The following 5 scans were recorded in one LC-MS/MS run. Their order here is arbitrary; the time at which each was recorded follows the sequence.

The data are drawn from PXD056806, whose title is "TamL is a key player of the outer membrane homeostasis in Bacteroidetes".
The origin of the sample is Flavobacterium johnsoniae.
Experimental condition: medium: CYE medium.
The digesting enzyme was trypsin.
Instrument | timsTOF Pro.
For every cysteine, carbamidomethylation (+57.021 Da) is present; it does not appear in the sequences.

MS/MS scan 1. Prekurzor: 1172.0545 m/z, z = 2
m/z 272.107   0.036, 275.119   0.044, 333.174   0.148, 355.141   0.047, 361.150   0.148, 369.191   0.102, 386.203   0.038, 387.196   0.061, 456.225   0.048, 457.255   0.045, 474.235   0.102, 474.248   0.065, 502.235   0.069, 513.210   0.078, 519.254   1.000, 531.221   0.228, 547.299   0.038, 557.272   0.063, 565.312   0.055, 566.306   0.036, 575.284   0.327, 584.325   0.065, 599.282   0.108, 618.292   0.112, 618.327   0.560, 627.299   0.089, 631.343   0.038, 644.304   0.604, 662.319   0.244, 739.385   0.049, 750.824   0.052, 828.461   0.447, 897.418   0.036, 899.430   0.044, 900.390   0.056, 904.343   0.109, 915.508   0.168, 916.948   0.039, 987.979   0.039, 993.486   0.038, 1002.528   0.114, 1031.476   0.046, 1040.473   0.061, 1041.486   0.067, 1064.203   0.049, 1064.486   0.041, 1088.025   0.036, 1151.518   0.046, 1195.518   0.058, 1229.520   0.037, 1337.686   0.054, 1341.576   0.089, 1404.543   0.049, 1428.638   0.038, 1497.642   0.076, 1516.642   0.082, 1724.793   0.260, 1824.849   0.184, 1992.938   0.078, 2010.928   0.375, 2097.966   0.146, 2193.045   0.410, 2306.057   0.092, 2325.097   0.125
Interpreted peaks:
- 333.174: y3 +SIN
- 519.254: y4 +W
- 618.327: y5 +V
- 828.461: y7 +PI
- 915.508: y8 +S
- 1002.528: y9 +S
- 1337.686: y12 +TSF
- 361.150: b4
- 474.235: b5 +L
- 575.284: b6 +T
- 662.319: b7 +S
- 1341.576: b13
- 1428.638: b14 +S
- 1824.849: b18
- 2010.928: b19 +W
- 2097.966: b20 +S
- 502.235: y4-NH3
- 272.107: b3-H2O
- 456.225: b5-H2O
- 557.272: b6-H2O
- 644.304: b7-H2O
- 1497.642: b15-H2O
- 1992.938: b19-H2O
- 2193.045: b21-H2O
Likeliest peptide: GTMALTSPSCTSFSSPIVWSIN
How sure: 99%
Eluted at 80.6 min

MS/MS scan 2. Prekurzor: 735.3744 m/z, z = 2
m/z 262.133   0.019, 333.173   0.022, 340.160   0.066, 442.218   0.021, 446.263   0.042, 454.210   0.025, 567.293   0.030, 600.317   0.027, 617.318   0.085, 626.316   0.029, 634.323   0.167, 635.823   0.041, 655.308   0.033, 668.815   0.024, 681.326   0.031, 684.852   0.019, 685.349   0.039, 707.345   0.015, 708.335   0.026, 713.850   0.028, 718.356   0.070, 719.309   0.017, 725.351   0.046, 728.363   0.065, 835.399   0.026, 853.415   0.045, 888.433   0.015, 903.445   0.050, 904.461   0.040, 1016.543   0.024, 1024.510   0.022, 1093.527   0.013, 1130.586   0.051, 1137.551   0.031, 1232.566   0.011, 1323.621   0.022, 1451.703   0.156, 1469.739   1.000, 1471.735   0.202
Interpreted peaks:
- 333.173: y3 +GEK
- 446.263: y4 +L
- 617.318: y6 +GN
- 903.445: y9 +SAQ
- 1016.543: y10 +L
- 1130.586: y11 +N
- 634.323: y12++ +H
- 684.852: y13++ +T
- 340.160: b3 +TTH
- 454.210: b4 +N
- 567.293: b5 +L
- 725.351: b7 +SA
- 853.415: b8 +Q
- 1137.551: b11 +GNL
- 1323.621: b13 +GE
- 728.363: y7-NH3
- 707.345: b7-H2O
- 708.335: b7-NH3
- 835.399: b8-H2O
- 1469.739: precursor
Likeliest peptide: TTHNLSAQGNLGEK
How sure: 99%
Eluted at 13.5 min

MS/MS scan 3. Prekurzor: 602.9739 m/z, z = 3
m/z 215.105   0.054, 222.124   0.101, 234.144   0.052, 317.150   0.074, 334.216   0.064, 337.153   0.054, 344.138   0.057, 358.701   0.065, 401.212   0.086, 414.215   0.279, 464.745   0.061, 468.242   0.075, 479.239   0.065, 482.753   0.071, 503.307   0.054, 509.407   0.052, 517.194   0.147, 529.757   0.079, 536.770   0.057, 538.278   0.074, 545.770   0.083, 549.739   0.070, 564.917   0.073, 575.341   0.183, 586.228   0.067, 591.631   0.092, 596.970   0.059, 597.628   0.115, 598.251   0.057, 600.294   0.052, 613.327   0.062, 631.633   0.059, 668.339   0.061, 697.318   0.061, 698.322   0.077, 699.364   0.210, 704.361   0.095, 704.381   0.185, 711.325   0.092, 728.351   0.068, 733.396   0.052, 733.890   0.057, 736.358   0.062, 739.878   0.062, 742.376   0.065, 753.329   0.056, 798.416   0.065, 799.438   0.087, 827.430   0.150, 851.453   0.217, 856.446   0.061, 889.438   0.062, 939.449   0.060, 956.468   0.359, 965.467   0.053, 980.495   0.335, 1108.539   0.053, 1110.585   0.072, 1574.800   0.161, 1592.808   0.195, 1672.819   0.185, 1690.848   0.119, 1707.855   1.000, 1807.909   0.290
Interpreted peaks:
- 234.144: y2 +SK
- 575.341: y5 +ELV
- 704.381: y6 +E
- 851.453: y7 +F
- 980.495: y8 +E
- 1108.539: y9 +Q
- 668.339: y11++ +NL
- 1592.808: y13 +EK
- 1707.855: y14 +D
- 215.105: b2 +VD
- 699.364: b6
- 827.430: b7 +Q
- 414.215: b7++
- 956.468: b8 +E
- 545.770: y9-H2O++
- 1574.800: y13-H2O
- 1690.848: y14-NH3
- 939.449: b8-NH3
- 596.970: precursor-H2O+++
Likeliest peptide: VDEKNLQEFEELVSK
How sure: 99%
Eluted at 70.5 min

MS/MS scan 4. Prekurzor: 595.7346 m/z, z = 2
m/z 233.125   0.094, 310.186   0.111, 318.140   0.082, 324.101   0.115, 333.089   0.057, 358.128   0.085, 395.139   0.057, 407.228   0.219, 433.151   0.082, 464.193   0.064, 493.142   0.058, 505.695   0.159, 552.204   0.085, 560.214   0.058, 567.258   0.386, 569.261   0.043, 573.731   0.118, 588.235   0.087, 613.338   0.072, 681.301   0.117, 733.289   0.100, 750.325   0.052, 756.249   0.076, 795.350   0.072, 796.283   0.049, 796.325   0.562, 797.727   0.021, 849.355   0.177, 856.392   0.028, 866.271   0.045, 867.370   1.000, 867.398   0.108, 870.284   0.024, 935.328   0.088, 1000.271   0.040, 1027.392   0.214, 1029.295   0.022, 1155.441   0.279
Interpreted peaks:
- 407.228: y3 +PYK
- 567.258: y4 +C
- 681.301: y5 +N
- 796.325: y6 +N(deam)
- 867.370: y7 +A
- 1027.392: y8 +C
- 324.101: b2 +YC
- 395.139: b3 +A
- 505.695: y8-NH3++
- 493.142: b4-NH3
Likeliest peptide: YCAN(deam)NCPYK
How sure: 90%
Other candidates: YCANN(deam)CPYK (5%)
These differ only in where the modification sits.
Eluted at 12.2 min

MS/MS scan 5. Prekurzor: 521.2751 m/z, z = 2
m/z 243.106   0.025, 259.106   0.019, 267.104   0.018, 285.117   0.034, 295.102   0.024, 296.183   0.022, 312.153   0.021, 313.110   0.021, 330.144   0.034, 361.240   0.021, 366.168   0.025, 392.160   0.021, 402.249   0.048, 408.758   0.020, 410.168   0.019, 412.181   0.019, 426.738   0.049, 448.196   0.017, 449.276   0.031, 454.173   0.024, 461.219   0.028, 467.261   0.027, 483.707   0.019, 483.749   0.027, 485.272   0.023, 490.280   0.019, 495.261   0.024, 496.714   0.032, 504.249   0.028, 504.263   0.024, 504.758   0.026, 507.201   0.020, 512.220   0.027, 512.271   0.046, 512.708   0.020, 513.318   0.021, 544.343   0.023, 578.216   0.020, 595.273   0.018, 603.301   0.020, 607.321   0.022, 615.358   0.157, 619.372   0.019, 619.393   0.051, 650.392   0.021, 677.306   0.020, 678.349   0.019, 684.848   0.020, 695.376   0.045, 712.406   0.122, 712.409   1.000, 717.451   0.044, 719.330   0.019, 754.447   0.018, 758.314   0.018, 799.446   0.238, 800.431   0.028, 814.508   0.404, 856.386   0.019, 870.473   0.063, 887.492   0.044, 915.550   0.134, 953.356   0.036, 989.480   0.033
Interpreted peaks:
- 402.249: y3 +LNR
- 615.358: y6 +GGV
- 712.409: y7 +P
- 799.446: y8 +S
- 870.473: y9 +A
- 243.106: b3 +GNA
- 330.144: b4 +S
- 695.376: y7-NH3
- 426.738: y9-H2O++
- 313.110: b4-NH3
- 410.168: b5-NH3
- 512.271: precursor-H2O++
Likeliest peptide: GNASPGGVLNR
How sure: 99%
Eluted at 19.4 min